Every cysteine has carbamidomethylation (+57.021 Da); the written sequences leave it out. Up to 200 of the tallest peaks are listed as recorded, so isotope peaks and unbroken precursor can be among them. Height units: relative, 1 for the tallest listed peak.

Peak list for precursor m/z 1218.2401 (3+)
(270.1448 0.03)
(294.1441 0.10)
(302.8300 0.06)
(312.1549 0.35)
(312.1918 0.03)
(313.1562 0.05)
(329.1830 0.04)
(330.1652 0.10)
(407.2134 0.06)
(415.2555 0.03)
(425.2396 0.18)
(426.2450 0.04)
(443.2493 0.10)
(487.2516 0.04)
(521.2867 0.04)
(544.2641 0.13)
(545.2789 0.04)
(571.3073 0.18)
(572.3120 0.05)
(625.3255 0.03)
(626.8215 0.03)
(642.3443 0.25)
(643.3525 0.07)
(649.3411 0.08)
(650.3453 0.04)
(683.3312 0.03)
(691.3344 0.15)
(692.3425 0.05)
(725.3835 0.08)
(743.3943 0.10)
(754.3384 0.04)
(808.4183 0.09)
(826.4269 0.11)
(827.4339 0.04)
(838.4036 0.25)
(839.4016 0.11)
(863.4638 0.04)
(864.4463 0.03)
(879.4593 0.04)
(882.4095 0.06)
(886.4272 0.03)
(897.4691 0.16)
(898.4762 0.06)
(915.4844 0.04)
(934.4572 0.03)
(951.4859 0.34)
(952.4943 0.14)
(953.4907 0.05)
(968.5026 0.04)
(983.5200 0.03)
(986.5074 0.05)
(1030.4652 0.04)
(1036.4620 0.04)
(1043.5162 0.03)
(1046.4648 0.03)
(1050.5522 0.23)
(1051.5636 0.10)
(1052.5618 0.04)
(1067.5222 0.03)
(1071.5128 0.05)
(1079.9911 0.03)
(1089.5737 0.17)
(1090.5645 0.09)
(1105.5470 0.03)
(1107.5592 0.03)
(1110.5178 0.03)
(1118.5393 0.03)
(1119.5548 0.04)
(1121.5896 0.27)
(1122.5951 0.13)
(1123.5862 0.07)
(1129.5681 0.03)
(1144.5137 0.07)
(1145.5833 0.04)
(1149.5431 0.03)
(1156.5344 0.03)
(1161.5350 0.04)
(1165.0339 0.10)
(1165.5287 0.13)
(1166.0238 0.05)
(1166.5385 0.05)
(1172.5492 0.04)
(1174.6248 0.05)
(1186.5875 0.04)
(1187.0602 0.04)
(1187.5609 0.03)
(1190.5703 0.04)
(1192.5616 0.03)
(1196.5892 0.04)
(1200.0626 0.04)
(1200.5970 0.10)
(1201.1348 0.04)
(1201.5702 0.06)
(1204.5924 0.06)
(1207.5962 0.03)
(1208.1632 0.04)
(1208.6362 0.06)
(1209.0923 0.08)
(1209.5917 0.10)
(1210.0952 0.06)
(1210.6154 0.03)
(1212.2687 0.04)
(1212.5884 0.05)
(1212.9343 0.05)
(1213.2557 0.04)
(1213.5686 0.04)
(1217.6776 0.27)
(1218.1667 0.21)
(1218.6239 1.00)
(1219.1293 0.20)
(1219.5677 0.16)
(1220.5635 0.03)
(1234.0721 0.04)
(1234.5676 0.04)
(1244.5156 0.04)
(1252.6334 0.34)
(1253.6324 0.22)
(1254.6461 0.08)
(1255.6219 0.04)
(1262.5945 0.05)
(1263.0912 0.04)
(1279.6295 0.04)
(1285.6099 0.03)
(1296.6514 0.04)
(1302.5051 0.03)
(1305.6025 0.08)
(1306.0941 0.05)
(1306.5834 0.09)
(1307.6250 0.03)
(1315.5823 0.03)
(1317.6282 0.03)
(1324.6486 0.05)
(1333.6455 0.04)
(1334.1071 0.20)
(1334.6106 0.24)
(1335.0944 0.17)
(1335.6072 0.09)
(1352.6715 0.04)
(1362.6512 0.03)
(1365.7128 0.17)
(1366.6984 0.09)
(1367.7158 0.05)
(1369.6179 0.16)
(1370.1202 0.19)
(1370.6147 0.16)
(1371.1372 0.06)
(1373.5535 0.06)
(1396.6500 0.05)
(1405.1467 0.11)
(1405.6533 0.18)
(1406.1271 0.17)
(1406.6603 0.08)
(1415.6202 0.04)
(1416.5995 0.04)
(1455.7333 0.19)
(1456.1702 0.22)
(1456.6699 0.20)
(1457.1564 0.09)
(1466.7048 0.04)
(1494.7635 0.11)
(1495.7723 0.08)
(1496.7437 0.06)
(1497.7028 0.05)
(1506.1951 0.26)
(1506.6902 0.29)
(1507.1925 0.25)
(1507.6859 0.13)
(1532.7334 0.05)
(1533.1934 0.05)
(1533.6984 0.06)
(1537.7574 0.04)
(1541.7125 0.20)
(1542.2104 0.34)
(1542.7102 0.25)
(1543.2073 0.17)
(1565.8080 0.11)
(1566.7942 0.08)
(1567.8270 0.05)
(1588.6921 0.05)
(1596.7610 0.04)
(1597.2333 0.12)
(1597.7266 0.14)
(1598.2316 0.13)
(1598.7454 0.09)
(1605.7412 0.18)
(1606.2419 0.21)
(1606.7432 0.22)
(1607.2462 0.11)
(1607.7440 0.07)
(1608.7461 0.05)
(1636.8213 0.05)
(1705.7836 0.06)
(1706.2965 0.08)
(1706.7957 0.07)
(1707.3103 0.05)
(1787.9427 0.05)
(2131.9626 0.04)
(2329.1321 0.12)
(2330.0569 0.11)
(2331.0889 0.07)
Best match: [+42.0106]-ISSIQATTAAGSGHPTSCCSAAEIMAVLFFHTMR
Confidence: 75%
Measured neutral mass: 3651.698 Da
Peak annotations: b3-H2O 312.1549 | y29^2 M+1 1542.2104 | y7 951.4859 | y10 1252.6334 | y28^2 M+1 1506.6902 | y9 1121.5896 | y28^2 1506.1951 | y6 838.4036 | y28^2 M+2 1507.1925 | y29^2 M+2 1542.7102 | b6 642.3443 | y24^2 M+1 1334.6106 | y8 1050.5522 | y30^2 M+2 1606.7432 | y10 M+1 1253.6324 | y30^2 M+1 1606.2419 | y29^2 1541.7125 | y24^2 1334.1071 | y25^2 M+1 1370.1202 | b5 571.3073 | y26^2 M+1 1405.6533 | b4-H2O 425.2396 | y30^2 1605.7412 | y29^2 M+3 1543.2073 | y11 1365.7128 | y25^2 M+2 1370.6147 | y25^2 1369.6179 | b9-H2O 897.4691 | y5 691.3344 | y7 M+1 952.4943 | y30-NH3^2 M+1 1597.7266 | y4 544.2641 | y28^2 M+3 1507.6859 | y20^2 M+1 1165.5287 | y9 M+1 1122.5951 | y30-NH3^2 M+2 1598.2316 | y30-NH3^2 1597.2333 | y30^2 M+3 1607.2462 | y26^2 1405.1467 | y13 1565.8080 | y6 M+1 839.4016 | y12 1494.7635 | b8-H2O 826.4269 | y20^2 1165.0339 | y8 M+1 1051.5636 | b3 330.1652 | b4 443.2493 | b7 743.3943 | y30-NH3^2 M+3 1598.7454 | y12 M+1 1495.7723 | y10 M+2 1254.6461 | y23^2 1305.6025 | y32^2 M+1 1706.2965 | b7-H2O 725.3835 | b6 M+1 643.3525 | b23^2 1144.5137 | y32^2 M+2 1706.7957 | y3 407.2134 | b9-H2O M+1 898.4762 | y29-NH3^2 M+1 1533.6984 | y32^2 1705.7836 | y7 M+2 953.4907 | y23^2 M+1 1306.0941 | y20^2 M+2 1166.0238 | b10 986.5074 | y32^2 M+3 1707.3103 | b14 1324.6486 | y33^3 1166.5385 | y26-NH3^2 1396.6500 | y29-NH3^2 1533.1934 | b5 M+1 572.3120 | y14 1636.8213 | b3-H2O M+1 313.1562 | y5 M+1 692.3425 | y8 M+2 1052.5618 | internal-SIQ 329.1830 | b4-H2O M+1 426.2450 | a14 1296.6514 | b8-H2O M+1 827.4339 | b10-H2O 968.5026 | b9 915.4844 | b6-NH3 625.3255 | a4 415.2555 | y10^2 626.8215 | y20-NH3^2 1156.5344 | y7-NH3 934.4572 | b11 1043.5162 | b14-NH3 1307.6250 | b22^2 1079.9911

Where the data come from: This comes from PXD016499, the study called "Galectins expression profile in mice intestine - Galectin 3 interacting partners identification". Source organism: Mus musculus. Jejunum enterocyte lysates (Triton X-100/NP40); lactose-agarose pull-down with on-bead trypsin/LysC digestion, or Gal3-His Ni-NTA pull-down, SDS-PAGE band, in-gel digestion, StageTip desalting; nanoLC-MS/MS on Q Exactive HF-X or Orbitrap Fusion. Sample details: strain: C57BL/6; material: jejunum enterocytes. Protein digestion was performed with trypsin. Spectra were acquired by HCD fragmentation.